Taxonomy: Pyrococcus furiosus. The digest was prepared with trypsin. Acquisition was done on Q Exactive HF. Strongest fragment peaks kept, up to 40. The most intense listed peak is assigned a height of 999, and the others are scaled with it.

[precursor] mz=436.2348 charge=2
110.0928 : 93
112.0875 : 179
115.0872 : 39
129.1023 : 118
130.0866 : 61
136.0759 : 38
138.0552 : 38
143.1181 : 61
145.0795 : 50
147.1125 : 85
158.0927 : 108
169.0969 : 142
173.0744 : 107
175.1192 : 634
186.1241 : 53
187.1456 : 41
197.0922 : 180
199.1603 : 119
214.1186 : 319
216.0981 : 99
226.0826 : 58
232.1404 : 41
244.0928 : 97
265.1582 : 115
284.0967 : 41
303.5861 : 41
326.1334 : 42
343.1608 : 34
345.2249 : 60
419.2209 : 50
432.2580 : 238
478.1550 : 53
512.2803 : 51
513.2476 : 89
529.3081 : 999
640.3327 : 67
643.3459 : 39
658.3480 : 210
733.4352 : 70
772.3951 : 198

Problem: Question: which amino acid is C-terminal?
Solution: R (arginine).

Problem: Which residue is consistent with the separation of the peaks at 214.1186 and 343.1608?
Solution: A gap of 129.0422 fits glutamate (E), residue mass 129.0426.

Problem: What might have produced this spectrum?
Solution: VNEPSGLR
Chance of being right: 0.99

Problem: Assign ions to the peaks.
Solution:
112.0875	imm R-NH3
158.0927	y1-NH3+
175.1192	y1+
186.1241	a2+
197.0922	b2-NH3+
214.1186	b2+
216.0981	internal NE-CO
226.0826	internal NE-H2O
244.0928	internal NE
265.1582	y5++
326.1334	b3-NH3+
343.1608	b3+
345.2249	y3+
432.2580	y4+
512.2803	y5-NH3+
529.3081	y5+
658.3480	y6+
772.3951	y7+